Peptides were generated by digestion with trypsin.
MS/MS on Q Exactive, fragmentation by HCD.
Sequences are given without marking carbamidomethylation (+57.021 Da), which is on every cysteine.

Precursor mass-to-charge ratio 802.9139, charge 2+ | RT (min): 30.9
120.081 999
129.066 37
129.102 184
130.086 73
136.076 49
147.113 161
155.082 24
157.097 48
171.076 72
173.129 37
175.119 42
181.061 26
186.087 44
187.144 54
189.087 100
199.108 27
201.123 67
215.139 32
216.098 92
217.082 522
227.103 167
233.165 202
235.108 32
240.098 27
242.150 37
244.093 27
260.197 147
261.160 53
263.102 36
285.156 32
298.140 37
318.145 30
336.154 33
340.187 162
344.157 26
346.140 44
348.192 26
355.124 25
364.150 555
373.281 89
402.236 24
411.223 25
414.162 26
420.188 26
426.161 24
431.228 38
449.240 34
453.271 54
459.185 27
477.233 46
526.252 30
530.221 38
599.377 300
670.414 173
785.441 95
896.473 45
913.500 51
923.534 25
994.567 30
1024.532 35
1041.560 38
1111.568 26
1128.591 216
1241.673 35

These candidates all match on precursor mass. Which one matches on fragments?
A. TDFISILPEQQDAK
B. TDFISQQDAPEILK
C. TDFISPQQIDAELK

B; TDFISQQDAPEILK. b and y ion matches: 7 for A, 13 for B and 8 for C.

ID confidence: 0.99
Explained peaks:
Imm-F: 120.081
y1-H2O+: 129.102
y1-NH3+: 130.086
y1+: 147.113
int(IS-CO): 173.129
a2+: 189.087
int(PE-CO): 199.108
int(IS): 201.123
int(SQ): 216.098
b2+: 217.082
int(PE): 227.103
int(FI-CO): 233.165
int(DF-CO): 235.108
int(QD): 244.093
y2+: 260.197
int(FI): 261.160
int(DF): 263.102
int(APE): 298.140
a3+: 336.154
int(PEI): 340.187
int(SQQ): 344.157
b3-H2O+: 346.140
int(FIS): 348.192
b3+: 364.150
y3+: 373.281
int(APEI): 411.223
a4+: 449.240
int(PEIL): 453.271
int(SQQD): 459.185
b4+: 477.233
y5+: 599.377
y6+: 670.414
y7+: 785.441
y8-NH3+: 896.473
y8+: 913.500
y9-NH3+: 1024.532
y9+: 1041.560
y10-NH3+: 1111.568
y10+: 1128.591
y11+: 1241.673